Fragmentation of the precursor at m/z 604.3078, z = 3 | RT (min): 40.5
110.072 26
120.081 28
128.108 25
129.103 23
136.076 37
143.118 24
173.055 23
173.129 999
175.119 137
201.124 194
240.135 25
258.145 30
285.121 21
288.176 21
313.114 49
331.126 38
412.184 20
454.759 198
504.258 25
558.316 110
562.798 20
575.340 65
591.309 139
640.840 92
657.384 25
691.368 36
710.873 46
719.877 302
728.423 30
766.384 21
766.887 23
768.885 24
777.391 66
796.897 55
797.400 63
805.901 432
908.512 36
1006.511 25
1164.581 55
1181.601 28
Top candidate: SLGDGTVGTDYAVPFRR
Posterior probability: 99%
PTMs: none
Calculated mass: 1809.9010 Da
Error: +0.3 ppm
Bond coverage: 10 of 16
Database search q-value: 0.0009
Observed mass: 1809.902 Da
Specificity: one end was not made by the enzyme
Annotation: imm. F at 120.081 | imm. Y at 136.076 | internal GD at 173.055 | a2 at 173.129 | y1 at 175.119 | b2 at 201.124 | b3-H2O at 240.135 | b3 at 258.145 | y4²⁺ at 288.176 | internal GDGT at 331.126 | b5-H2O at 412.184 | y7²⁺ at 454.759 | y4-NH3 at 558.316 | y9²⁺ at 562.798 | y4 at 575.340 | y10²⁺ at 591.309 | y11²⁺ at 640.840 | y5-NH3 at 657.384 | y12²⁺ at 691.368 | y13-H2O²⁺ at 710.873 | y13²⁺ at 719.877 | y6-NH3 at 728.423 | y14²⁺ at 777.391 | y15-H2O²⁺ at 796.897 | y15-H2O²⁺ 13C at 797.400 | y15²⁺ at 805.901 | y7 at 908.512 | y8-NH3 at 1006.511 | y10-NH3 at 1164.581 | y10 at 1181.601

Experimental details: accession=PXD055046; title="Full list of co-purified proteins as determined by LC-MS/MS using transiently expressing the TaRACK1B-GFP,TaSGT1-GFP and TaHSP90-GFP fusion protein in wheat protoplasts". Source organism: Triticum aestivum. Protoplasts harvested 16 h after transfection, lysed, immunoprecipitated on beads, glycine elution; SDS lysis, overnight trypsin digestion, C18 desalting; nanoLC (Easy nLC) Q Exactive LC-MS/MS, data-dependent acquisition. Sample details: material: protoplasts; genotype: transient expression of TaSGT1-GFP; treatment: bait TaSGT1-GFP; time: 16 h after transfection; extract: immunoprecipitation eluate. Protease used: trypsin. Fragmentation = HCD.